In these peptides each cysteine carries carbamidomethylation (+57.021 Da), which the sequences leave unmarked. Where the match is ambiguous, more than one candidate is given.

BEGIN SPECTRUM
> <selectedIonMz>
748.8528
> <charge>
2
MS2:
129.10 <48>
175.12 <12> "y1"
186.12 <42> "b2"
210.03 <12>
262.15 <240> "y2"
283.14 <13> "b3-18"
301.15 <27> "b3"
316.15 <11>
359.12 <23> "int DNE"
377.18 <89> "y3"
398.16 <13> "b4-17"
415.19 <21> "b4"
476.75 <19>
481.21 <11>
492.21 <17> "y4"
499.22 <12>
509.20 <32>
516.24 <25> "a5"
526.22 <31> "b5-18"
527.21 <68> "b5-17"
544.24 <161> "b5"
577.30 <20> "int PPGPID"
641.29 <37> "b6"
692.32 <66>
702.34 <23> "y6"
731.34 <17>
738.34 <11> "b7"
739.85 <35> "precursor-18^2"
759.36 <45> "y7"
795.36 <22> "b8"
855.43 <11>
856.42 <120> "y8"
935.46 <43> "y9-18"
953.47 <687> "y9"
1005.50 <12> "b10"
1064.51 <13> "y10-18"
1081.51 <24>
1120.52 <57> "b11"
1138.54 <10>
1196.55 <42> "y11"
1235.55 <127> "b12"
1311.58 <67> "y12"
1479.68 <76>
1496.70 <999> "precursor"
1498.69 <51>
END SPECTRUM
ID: GKDNEPPGPIDN[Deamidated]SR
Conf.: near certain, 99%
PTMs: deamidation on N12; Chemical formula: C61H97N19O25; Monoisotopic mass: 1495.6903 Da; Bonds covered: 11 of 13; Neutral mass: 1495.691 Da; Order not shown by the fragments: G1-K2, P9-I10

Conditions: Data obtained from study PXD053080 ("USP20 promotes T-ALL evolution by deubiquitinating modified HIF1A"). Source species: Homo sapiens. The study asks which substrates the deubiquitinase USP20 binds in T-cell acute lymphoblastic leukemia, with HIF1A as the candidate. For digestion, trypsin was used. Which instrument? Orbitrap Exploris 480. Processing: isotope clusters collapsed and converted to charge 1; other peaks left as measured.